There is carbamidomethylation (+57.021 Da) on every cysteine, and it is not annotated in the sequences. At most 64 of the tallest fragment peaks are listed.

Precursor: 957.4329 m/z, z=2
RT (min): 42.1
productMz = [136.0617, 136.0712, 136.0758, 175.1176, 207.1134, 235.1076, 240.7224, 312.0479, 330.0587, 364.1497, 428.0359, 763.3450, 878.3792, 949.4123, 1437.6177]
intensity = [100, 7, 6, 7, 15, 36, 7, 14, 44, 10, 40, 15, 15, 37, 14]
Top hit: YAELTCNLADNNCVTR
Confidence in the match: fairly confident
Other candidates: none
Calculated monoisotopic mass: 1912.8407 Da
Share of listed intensity explained: 42%
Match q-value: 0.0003
Precursor neutral mass: 1912.851 Da
Ion assignments: Y immonium (136.0758), y1 (175.1176), a2 (207.1134), b2 (235.1076), b3 (364.1497), y6 (763.3450), y7 (878.3792), y8 (949.4123), y12 (1437.6177)

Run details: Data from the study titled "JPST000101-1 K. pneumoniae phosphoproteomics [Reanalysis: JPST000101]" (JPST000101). Sample from Klebsiella pneumoniae. Conditions of this sample: extract: phosphopeptide enrichment. Protein cleavage by trypsin. The mass spectrometer was TripleTOF 5600.